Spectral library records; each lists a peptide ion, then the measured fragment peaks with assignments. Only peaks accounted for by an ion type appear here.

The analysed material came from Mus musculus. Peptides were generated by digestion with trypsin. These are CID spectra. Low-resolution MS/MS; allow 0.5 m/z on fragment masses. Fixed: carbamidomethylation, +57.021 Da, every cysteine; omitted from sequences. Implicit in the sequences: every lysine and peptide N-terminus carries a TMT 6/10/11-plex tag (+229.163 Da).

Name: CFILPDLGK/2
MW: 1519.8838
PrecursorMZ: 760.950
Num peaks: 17
376.21 8 y1
390.15 9 b1
433.33 12 y2
509.14 6 a2
537.18 14 b2
546.28 100 y3
547.43 5 y3 M+1
622.26 6 a3
650.21 51 b3
751.65 12 parent-H2O²⁺
758.28 12 y5
763.27 20 b4
764.18 6 b4 M+1
871.38 24 y6
975.46 47 b6
984.38 9 y7
1131.56 11 y8
ID confidence: 99%